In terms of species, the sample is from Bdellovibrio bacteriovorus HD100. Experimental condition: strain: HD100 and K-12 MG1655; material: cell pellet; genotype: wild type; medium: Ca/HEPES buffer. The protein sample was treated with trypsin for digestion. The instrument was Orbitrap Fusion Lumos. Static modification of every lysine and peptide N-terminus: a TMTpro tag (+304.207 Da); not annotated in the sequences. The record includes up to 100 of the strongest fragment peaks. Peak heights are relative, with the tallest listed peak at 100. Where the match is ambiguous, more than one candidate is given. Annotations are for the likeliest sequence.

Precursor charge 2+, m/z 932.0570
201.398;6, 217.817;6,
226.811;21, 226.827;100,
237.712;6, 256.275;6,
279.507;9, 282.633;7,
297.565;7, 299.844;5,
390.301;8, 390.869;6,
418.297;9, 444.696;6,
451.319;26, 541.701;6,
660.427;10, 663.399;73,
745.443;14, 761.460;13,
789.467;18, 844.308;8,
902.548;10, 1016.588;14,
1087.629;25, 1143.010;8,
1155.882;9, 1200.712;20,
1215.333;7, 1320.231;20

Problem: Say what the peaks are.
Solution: 451.319 y1 +K, 663.399 y3 +PD, 418.297 b1 +L, 660.427 b3 +LE, 789.467 b4 +E, 902.548 b5 +I, 1016.588 b6 +N, 1087.629 b7 +A, 1200.712 b8 +I, 390.301 a1

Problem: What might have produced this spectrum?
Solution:
1. LLEEINAIPDK - 99%

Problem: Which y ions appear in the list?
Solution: y1 and y3.